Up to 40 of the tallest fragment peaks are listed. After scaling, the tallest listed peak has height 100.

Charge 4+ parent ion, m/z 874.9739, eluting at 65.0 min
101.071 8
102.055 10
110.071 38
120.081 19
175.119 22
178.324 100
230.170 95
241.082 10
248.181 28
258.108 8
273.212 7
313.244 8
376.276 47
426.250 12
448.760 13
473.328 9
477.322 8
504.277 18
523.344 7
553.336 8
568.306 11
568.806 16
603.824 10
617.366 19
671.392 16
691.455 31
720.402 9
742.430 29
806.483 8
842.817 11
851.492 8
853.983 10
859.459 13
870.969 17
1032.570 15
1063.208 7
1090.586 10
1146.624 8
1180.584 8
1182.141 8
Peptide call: (+229.16)-ALQEAHQQALDDLQAEEDK(+229.16)VN(+0.98)TLTK(+229.16), probability 85%; else something unlisted, probability 15%
Modified residues: a TMT 6/10/11-plex tag on the N-terminus, a TMT 6/10/11-plex tag on K19, deamidation on N21 and a TMT 6/10/11-plex tag on K25 | Formula: C142[13C]12H253N36[15N]3O52 | Monoisotopic mass: 3495.8665 Da | Mass error: -0.0 ppm | Explained intensity: 47% | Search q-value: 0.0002 | Neutral mass: 3495.866 Da | Stretches of unproven order: A1-E4, H6-Q7, L10-Q14, A15-V20, T22-L23
Ions assigned:
376.276  y1
477.322  y2
691.455  y4
806.483  y5
853.983  y11^2
671.392  b4
742.430  b5
504.277  b7^2
568.306  b8^2
603.824  b9^2
273.212  a1
101.071  immonium Q
102.055  immonium E
110.071  immonium H
230.170  intact tag

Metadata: Origin (species): Mus musculus. The sample: strain: C57BL/6J; material: quadriceps muscle; extract: TiO2 phosphopeptide enrichment (acetyl-lysine flow-through); sex: female; mixed groups: young, aged, aged + Corylin, pooled reference. The peptides come from proteins digested with trypsin. The peptides were measured on Orbitrap Fusion Lumos.